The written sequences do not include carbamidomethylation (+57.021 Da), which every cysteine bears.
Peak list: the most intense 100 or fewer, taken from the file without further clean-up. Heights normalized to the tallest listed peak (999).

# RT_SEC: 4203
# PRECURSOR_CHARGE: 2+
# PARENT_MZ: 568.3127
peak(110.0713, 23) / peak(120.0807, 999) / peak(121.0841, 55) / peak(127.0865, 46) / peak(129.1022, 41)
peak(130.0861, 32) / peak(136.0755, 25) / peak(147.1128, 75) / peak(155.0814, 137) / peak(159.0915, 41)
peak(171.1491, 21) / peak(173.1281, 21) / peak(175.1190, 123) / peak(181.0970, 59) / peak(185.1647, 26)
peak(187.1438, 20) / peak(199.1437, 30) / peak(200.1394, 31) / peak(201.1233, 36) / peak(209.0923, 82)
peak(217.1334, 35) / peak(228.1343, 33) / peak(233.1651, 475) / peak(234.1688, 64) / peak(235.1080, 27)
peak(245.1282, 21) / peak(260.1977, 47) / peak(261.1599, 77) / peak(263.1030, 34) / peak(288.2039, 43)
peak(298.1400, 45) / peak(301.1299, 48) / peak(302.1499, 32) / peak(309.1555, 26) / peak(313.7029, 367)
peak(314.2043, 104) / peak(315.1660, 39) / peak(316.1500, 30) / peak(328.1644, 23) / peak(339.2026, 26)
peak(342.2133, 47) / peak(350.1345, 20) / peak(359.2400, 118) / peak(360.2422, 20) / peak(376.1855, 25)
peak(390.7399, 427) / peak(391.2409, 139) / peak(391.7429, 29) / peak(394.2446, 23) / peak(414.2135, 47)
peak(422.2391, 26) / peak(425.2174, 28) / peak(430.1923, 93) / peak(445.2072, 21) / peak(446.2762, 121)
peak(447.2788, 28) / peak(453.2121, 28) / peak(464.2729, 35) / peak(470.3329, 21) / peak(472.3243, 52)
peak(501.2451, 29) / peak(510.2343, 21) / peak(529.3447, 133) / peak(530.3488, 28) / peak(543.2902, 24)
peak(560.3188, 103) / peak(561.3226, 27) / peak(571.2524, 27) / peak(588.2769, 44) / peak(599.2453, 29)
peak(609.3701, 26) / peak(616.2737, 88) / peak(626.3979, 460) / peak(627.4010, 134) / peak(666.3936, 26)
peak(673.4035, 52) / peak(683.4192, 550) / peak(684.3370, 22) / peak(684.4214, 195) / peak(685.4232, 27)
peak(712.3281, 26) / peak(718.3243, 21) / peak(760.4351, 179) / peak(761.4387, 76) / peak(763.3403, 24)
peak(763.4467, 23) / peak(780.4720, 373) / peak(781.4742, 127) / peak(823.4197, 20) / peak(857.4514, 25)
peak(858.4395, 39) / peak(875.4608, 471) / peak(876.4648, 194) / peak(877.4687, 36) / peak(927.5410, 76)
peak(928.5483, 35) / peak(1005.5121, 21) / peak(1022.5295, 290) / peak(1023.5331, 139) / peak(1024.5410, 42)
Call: IFDSLNWLK
Confidence: 80%
Runners-up: IFDSLNWIK (prob. 20%)
Assignments under the best match: 120.0807 is Imm-F | 121.0841 is Imm-F 13C | 129.1022 is y1-H2O | 130.0861 is y1-NH3 | 147.1128 is y1 | 159.0915 is Imm-W | 233.1651 is a2 | 234.1688 is a2 13C | 260.1977 is y2 | 261.1599 is b2 | 298.1400 is internal-DSL-H2O | 315.1660 is internal-SLN | 316.1500 is internal-DSL | 350.1345 is internal-FDS | 376.1855 is b3 | 414.2135 is internal-LNW | 430.1923 is internal-DSLN | 445.2072 is b4-H2O | 446.2762 is y3 | 447.2788 is y3 13C | 501.2451 is internal-SLNW | 543.2902 is y4-NH3 | 560.3188 is y4 | 561.3226 is y4 13C | 673.4035 is y5 | 760.4351 is y6 | 761.4387 is y6 13C | 857.4514 is y7-H2O | 858.4395 is y7-NH3 | 875.4608 is y7 | 876.4648 is y7 13C | 877.4687 is y7 13C2 | 1005.5121 is y8-NH3 | 1022.5295 is y8 | 1023.5331 is y8 13C | 1024.5410 is y8 13C2

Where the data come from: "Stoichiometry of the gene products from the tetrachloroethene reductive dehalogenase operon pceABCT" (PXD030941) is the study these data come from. The material is from Dehalobacter restrictus. Proteins were proteolysed with trypsin. The peptide ions were fragmented by HCD; the mass spectrometer was Orbitrap Exploris 480.